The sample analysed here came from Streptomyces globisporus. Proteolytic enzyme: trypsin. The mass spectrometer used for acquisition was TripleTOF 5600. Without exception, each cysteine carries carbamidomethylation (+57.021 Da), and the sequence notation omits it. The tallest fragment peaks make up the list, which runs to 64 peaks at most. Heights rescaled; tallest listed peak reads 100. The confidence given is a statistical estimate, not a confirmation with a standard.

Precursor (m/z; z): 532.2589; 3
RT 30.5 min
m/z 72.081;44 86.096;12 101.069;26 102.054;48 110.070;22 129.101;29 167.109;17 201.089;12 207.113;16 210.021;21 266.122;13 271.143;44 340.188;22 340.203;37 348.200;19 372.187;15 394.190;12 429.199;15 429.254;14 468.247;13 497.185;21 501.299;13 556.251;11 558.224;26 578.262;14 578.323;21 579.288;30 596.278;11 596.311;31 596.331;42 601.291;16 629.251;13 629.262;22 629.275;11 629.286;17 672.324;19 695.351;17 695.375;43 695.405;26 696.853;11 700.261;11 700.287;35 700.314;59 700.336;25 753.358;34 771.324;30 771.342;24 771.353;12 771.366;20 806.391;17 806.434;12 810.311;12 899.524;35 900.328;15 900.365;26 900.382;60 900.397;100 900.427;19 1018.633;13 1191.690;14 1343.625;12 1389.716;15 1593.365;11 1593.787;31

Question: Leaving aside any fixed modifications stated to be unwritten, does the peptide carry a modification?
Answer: Nope.

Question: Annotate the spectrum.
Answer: 72.081 immonium V | 86.096 immonium L/I | 101.069 immonium Q | 102.054 immonium E | 110.070 immonium H | 207.113 a2 | 340.203 y3 | 348.200 y6++ | 558.224 b5 | 579.288 y5-NH3 | 596.311 y5 | 629.262 b6 | 672.324 y13-NH3++ | 695.375 y6 | 700.314 b7 | 753.358 b14++ | 771.342 b8 | 900.382 b9 | 1343.625 y13-NH3

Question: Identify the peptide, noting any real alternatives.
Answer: AYGHEAAAEVQQHLA
Reliability: very high, 99%

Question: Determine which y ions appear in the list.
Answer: y3, y5 and y6.